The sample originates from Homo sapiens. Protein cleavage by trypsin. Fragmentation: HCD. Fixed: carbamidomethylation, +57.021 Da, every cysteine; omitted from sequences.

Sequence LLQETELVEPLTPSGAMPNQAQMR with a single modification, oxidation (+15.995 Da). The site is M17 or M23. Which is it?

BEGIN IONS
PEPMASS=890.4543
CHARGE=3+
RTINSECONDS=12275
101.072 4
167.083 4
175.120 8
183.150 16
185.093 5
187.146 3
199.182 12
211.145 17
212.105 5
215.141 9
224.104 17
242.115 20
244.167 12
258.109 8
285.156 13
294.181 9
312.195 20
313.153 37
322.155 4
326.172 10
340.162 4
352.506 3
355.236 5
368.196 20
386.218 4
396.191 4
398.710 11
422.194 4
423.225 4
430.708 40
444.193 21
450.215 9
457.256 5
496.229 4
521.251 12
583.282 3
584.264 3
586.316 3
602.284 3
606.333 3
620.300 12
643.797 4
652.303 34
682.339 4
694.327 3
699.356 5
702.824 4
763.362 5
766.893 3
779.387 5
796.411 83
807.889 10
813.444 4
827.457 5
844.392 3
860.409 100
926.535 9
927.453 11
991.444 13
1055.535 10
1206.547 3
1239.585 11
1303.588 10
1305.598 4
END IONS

Result: site M23, LLQETELVEPLTPSGAMPNQAQM[Oxidation]R. The signal assigned to y7++ at 430.708, y4 at 521.251 and y7 at 860.409 is compatible with M23 and not with M17.

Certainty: almost certain
Peak assignments:
101.072	immonium Q
175.120	y1
199.182	a2
224.104	int PSG-H2O
242.115	int PSG
294.181	int PLT-H2O
312.195	int PLT
313.153	int PSGA
322.155	y2
326.172	int VEP
340.162	int PNQ
355.236	b3
386.218	y3-CH4SO
398.710	y7-CH4SO++
422.194	y7-NH3++
430.708	y7++
444.193	int PSGAM
450.215	y3
457.256	y4-CH4SO
496.229	y8++
521.251	y4
620.300	y12-CH4SO++
652.303	y12++
699.356	y6-CH4SO
702.824	y13++
763.362	y6
796.411	y7-CH4SO
807.889	y15++
827.457	b7
860.409	y7
926.535	b8
927.453	y8-CH4SO
991.444	y8
1206.547	y11
1303.588	y12